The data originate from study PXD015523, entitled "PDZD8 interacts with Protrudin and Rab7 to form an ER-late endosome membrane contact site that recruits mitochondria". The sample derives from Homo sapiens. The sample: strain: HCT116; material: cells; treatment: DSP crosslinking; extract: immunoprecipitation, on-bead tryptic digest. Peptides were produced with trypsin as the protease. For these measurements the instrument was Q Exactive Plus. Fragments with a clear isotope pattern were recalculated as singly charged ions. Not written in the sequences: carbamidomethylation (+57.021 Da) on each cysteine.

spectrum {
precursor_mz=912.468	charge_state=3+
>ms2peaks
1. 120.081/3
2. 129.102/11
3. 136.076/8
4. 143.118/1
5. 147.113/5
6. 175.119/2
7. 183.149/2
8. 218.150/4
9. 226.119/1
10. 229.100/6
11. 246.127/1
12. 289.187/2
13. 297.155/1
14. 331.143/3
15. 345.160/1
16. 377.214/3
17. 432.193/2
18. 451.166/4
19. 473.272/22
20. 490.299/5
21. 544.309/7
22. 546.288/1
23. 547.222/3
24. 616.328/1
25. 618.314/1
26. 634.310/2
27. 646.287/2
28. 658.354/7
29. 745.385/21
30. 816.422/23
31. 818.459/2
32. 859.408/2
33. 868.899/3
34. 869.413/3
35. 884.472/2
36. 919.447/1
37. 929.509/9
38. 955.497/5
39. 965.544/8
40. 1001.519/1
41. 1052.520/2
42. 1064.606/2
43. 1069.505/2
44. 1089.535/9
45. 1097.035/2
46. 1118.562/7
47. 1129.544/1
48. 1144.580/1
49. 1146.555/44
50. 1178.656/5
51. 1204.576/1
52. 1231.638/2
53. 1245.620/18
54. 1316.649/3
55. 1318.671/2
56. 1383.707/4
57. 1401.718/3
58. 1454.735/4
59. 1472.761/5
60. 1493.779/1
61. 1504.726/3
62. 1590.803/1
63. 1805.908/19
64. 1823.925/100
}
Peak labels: y1 +K = 147.11 | y2 +A = 218.15 | y3 +A = 289.19 | y5 +PS = 473.27 | y6 +A = 544.31 | y7 +N = 658.35 | y8 +S = 745.39 | y9 +A = 816.42 | y10 +L = 929.51 | y11 +C = 1089.54 | y12 +G = 1146.56 | y13 +V = 1245.62 | y14 +A = 1316.65 | y16 +ST = 1504.73 | b8 = 884.47 | b9 +A = 955.50 | b10 +Y = 1118.56 | b11 +L = 1231.64 | b11^2 = 616.33 | b12 +S = 1318.67 | y1-H2O = 129.10 | y12-NH3 = 1129.54 | b3-NH3 = 297.16 | b13-H2O = 1401.72 | b14-H2O = 1472.76 | int. GCL = 331.14 | int. CLA = 345.16 | int. SCLA = 432.19 | imm Y = 136.08
Potential peptides:
- ANKPISCLAYLSTAVGCLASNAPSAAK - almost certain, 99%
PTMs: only the fixed ones
Intensity explained: 53%
Bonds covered: 18 of 26
From protein: Probable E3 ubiquitin-protein ligase HERC1 (HERC1, Q15751)
Organism: Homo sapiens
Order not shown by the fragments: A1-L8, P23-S24